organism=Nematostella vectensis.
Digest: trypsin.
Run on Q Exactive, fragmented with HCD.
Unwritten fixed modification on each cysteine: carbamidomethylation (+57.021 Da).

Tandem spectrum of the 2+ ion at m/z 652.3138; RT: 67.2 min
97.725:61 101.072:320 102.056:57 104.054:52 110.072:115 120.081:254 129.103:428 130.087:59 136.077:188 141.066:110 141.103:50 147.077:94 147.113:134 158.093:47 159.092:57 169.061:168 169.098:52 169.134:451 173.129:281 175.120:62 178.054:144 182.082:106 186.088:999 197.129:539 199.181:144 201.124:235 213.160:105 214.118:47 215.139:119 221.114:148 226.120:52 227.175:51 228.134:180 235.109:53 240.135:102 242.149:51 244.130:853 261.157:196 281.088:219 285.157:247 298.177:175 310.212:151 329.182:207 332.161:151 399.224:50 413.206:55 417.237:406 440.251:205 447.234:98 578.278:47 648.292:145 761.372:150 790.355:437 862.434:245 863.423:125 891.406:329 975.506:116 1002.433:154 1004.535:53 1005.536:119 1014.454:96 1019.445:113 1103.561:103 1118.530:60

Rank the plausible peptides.
ANVQTPDMWNK
Confidence in the match: 0.99
Lower-ranked matches: -

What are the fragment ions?
101.072 = immonium Q, 104.054 = immonium M, 129.103 = y1-H2O, 130.087 = y1-NH3, 147.113 = y1, 158.093 = a2, 159.092 = immonium W, 169.061 = b2-NH3, 186.088 = b2, 244.130 = y2-NH3, 261.157 = y2, 285.157 = b3, 329.182 = internal VQT, 447.234 = y3, 578.278 = y4, 790.355 = y6, 891.406 = y7, 1002.433 = y8-NH3, 1118.530 = y9

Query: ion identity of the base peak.
At m/z 186.088 the ion is b2, which denotes the first 2 residues (AN), charge 1+.

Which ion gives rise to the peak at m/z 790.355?
The peak at m/z 790.355 is assigned to y6, which represents the last 6 residues (PDMWNK), charge 1+.